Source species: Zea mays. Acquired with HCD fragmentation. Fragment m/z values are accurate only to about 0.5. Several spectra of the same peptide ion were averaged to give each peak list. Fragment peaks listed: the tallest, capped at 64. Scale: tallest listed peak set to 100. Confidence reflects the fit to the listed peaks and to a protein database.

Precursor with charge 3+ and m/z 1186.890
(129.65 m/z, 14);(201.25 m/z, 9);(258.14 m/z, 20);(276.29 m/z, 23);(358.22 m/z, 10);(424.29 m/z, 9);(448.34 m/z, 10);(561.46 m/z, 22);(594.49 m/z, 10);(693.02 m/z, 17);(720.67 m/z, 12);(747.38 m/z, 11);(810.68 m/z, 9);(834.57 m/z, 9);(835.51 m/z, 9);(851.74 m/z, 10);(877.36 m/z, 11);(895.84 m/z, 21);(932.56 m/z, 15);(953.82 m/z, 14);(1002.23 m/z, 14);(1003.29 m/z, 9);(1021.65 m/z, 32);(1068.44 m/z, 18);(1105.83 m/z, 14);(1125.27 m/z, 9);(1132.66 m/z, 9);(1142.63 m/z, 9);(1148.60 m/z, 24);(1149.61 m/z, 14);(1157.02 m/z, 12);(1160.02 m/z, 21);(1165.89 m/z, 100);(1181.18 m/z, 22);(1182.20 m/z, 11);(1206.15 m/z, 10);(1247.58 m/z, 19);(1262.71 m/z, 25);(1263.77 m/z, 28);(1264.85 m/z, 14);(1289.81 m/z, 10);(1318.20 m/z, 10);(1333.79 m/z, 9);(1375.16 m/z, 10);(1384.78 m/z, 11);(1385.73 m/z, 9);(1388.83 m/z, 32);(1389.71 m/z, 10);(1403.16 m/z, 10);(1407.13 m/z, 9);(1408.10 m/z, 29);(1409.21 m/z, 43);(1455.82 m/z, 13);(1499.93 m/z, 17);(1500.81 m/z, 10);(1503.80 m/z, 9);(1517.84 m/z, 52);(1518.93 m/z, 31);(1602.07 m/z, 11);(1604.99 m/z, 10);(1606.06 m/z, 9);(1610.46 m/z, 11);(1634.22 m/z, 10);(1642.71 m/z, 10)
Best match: EVEVFSLREEAVEPQDM[Oxidation]VAHVSEANGELGDEK
Reliability: 0.90
Alternatives: none close
Modified residues: oxidation on M17 | Bonds covered: 14 of 31
Assignments: y2 = 276.29 | y4 = 448.34 | y5 = 561.46 | y7 = 747.38 | y9 = 932.56 | y11 = 1148.60 | y12 = 1247.58 | y13 = 1384.78 | y13^2+ = 693.02 | y14 = 1455.82 | y16^2+ = 851.74 | y19^2+ = 1021.65 | b3 = 358.22 | b11 = 1289.81 | b12 = 1388.83 | b13 = 1517.84 | b20^2+ = 1157.02 | b21^2+ = 1206.15 | b25^2+ = 1407.13 | b30^2+ = 1642.71 | a2 = 201.25 | b27^2+ or b13-H2O = 1499.93 | parent-H2O^3+ = 1181.18 | y11 13C = 1149.61 | y13 13C = 1385.73 | b12 13C = 1389.71 | b13 13C = 1518.93